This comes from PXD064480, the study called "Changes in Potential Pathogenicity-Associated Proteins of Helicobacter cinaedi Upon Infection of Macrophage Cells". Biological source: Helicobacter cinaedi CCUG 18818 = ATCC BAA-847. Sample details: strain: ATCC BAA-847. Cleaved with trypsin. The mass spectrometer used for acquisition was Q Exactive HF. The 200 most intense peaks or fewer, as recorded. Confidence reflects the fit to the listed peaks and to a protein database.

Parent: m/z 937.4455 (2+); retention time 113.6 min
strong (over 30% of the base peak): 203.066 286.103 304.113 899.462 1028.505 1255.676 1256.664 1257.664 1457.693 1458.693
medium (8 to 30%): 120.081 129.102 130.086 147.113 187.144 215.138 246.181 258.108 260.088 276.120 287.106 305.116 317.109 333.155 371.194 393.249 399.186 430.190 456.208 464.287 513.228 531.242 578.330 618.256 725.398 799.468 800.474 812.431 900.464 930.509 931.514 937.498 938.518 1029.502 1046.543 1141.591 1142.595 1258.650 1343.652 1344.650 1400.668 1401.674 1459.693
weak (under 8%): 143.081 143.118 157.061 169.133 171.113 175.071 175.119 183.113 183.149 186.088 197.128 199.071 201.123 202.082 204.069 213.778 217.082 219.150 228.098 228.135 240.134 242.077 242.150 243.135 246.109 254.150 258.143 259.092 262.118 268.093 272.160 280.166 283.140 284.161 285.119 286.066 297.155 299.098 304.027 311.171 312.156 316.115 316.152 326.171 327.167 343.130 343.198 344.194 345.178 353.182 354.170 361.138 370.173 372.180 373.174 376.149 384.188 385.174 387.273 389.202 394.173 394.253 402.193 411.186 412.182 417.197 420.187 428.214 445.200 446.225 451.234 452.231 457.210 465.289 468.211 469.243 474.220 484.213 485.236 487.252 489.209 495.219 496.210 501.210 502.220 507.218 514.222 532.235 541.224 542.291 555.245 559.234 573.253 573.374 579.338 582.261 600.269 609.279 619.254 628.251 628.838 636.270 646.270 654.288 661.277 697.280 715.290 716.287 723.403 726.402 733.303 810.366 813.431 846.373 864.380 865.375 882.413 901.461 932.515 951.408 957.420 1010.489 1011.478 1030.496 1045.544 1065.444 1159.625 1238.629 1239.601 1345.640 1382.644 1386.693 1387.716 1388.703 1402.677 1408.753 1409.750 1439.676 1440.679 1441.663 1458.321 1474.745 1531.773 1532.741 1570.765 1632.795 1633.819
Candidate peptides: {"SDTLGGSDLESSFNAFVK": "99%"}
Chemical formula: C81H124N20O31; Monoisotopic mass: 1872.8741 Da; Mass error: +1.2 ppm; Explained intensity: 58%; Backbone bonds with an ion: 15 of 17; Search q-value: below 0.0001; Source protein: GTPase Obg (obgE, A0AAI8MM32); Organism: Helicobacter cinaedi; Residues whose order the peaks leave open: S1-D2, S7-D8
Peak annotations:
b3: 304.113
b3-H2O: 286.103
y8: 899.462
y14: 1457.693
y14 M+1: 1458.693
y9: 1028.505
b2: 203.066
TL-CO internal: 187.144
y8 M+1: 900.464
y10: 1141.591
y13: 1400.668
y3: 393.249
y9 M+1: 1029.502
y5: 578.330
y7: 812.431
y1: 147.113
y4: 464.287
y2: 246.181
y13 M+1: 1401.674
y14 M+2: 1459.693
b4-H2O: 399.186
y10 M+1: 1142.595
GGSD internal: 317.109
TL internal: 215.138
y6: 725.398
y12: 1343.652
y12 M+1: 1344.650
y1-NH3: 130.086
GSD internal: 260.088
b5-H2O: 456.208
y1-H2O: 129.102
b6-H2O: 513.228
b3-H2O M+1: 287.106
FNA internal: 333.155
immonium F: 120.081
a3: 276.120
b3 M+1: 305.116
b6: 531.242
y9-H2O: 1010.489
y14-H2O M+1: 1440.679
a2: 175.071
DT internal: 217.082
y14-H2O: 1439.676
y7 M+1: 813.431
TL-H2O internal: 197.128
b5: 474.220
y9-NH3: 1011.478
y6 M+1: 726.402
y5 M+1: 579.338
y13 M+2: 1402.677
TLG internal: 272.160
LE internal: 243.135
a4: 389.202
y8 M+2: 901.461
b8: 733.303
GSD-H2O internal: 242.077
b4: 417.197
y15: 1570.765
b8-H2O: 715.290
DT-H2O internal: 199.071
LG internal: 171.113
SFNA internal: 420.187
GSDL internal: 373.174
TLG-H2O internal: 254.150
a5: 446.225
b5-H2O M+1: 457.210
y3 M+1: 394.253
GGS internal: 202.082
LGG internal: 228.135
LG-CO internal: 143.118
y4 M+1: 465.289
b8-H2O M+1: 716.287
SDL internal: 316.152
b10-H2O: 957.420
FN internal: 262.118
NA internal: 186.088
b2 M+1: 204.069